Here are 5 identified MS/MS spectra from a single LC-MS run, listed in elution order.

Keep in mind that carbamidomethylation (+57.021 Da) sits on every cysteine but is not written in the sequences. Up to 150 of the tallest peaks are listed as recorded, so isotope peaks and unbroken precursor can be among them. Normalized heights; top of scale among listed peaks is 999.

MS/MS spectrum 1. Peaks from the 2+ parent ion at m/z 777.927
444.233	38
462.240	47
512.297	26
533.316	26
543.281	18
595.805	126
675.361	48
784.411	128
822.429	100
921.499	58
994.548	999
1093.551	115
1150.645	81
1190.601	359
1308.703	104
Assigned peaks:
444.233 → b5-H2O
462.240 → b5
784.411 → y8
994.548 → y10
1093.551 → b12-NH3
1150.645 → y12
1308.703 → y14
Proposed peptide: FVSAGVPLPNAGNVGR 0.90
Calculated mass: 1553.8314 Da; Observed mass: 1553.839 Da; Stretches of unproven order: F1-V2, S3-A4, P7-L8, P9-R16

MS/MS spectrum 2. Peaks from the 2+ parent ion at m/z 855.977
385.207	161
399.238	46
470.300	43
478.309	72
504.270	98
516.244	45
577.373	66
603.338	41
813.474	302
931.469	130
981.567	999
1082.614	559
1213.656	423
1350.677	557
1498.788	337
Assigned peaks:
385.207 → b4
504.270 → y4
577.373 → internal-PAPLVV
603.338 → y5
813.474 → y7
981.567 → y9
1082.614 → y10
1213.656 → y11
1498.788 → y14
Proposed peptide: LVGDLMTPAPLVVEEK 0.99
Calculated mass: 1709.9274 Da; Observed mass: 1709.939 Da; Stretches of unproven order: L1-V2, G3-D4, P8-A9, P10-L11, V13-K16

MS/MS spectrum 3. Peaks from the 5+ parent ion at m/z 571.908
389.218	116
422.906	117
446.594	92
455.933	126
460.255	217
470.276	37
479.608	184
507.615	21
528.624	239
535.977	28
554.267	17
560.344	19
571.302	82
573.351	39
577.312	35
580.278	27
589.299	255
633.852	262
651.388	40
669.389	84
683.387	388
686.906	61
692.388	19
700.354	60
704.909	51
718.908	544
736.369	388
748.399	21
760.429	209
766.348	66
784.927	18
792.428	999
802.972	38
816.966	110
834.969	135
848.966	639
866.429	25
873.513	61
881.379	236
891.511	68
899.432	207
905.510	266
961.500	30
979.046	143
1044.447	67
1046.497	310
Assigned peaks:
389.218 → y4
422.906 → b11³⁺
455.933 → b12³⁺
460.255 → y5
479.608 → b13³⁺
528.624 → b14³⁺
560.344 → b10²⁺
589.299 → y6
633.852 → b11²⁺
683.387 → b12²⁺
718.908 → b13²⁺
736.369 → y7
792.428 → b14²⁺
848.966 → b15²⁺
899.432 → y8
905.510 → b16²⁺
979.046 → b17²⁺
1046.497 → y9
Proposed peptide: LAEIKHSRLAM(ox)VAM(ox)LIFYFEAGQGK 0.99
Calculated mass: 2854.4874 Da; Observed mass: 2854.504 Da; Stretches of unproven order: L1-A10, G22-K25

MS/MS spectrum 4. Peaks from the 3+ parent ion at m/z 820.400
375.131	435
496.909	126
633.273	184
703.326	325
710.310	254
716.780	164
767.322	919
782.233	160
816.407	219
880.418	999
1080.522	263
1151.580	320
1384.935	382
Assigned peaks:
375.131 → b3
703.326 → y7-CH4SO
710.310 → y6
767.322 → y7
880.418 → y8
1080.522 → y10
1151.580 → y11
Proposed peptide: DQMIDTYLNTLATVLGSM(ox)EEAK 0.90
Calculated mass: 2458.1607 Da; Observed mass: 2458.178 Da; Stretches of unproven order: D1-M3, I4-L11, T13-V14, S17-K22

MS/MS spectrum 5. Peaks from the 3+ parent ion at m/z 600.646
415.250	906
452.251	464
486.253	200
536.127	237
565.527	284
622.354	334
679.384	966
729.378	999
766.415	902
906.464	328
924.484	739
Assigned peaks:
452.251 → y4
622.354 → y6
679.384 → y7
729.378 → b7
766.415 → y8
906.464 → y10-H2O
924.484 → y10
Proposed peptide: SKVEDGIFGTSGGIGFTK 0.90
Calculated mass: 1798.9101 Da; Observed mass: 1798.916 Da; Stretches of unproven order: S1-I7, G9-T10, G13-I14, G15-K18

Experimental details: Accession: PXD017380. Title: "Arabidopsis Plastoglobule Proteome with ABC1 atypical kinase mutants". The sample was sourced from Arabidopsis thaliana. The study asks how loss of ABC1 atypical kinases changes the protein composition of chloroplast plastoglobules and thylakoids in Arabidopsis. Wild type and null mutants abc1k1, abc1k3 and abc1k6 were grown on soil, and plastoglobule and thylakoid proteins were separated on two gels (biological replicates). Each lane was cut into gel slices and analysed by label-free LC-MS/MS. Experimental condition: strain: Col-0; time: 2.5 weeks growth; medium: soil, 16 hour photoperiod. Protease used: trypsin. Mass spectrometer: Q Exactive.